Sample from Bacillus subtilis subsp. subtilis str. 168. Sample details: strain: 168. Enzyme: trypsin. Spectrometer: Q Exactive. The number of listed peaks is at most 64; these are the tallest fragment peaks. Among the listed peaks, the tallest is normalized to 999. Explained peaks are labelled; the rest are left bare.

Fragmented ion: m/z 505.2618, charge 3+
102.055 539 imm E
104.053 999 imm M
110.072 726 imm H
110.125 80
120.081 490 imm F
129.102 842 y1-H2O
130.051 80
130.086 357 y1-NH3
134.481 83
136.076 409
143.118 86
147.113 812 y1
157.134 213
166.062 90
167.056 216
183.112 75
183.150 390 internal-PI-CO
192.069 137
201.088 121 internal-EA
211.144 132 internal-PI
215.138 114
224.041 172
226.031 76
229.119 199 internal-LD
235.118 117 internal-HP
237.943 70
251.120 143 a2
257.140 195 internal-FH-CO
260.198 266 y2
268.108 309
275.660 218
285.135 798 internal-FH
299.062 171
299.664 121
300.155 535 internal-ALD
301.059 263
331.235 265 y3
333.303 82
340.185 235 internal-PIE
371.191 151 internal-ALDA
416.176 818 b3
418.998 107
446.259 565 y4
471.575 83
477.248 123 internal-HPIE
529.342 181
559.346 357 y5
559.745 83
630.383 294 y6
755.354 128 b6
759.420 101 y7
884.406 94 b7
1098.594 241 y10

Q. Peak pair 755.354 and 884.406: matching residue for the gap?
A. The spacing of 129.052 matches glutamate (E), whose residue mass is 129.043.

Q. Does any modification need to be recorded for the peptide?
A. None to report.

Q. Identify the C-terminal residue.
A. K = lysine.

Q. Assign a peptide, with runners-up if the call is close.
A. MFHPIEEALDALK
Conf.: firm
Next best: none close

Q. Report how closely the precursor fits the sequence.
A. By calculation the m/z is 505.2622, which means an error of -0.7 ppm.

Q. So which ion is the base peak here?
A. The peak at m/z 104.053 is imm M: the immonium ion of methionine.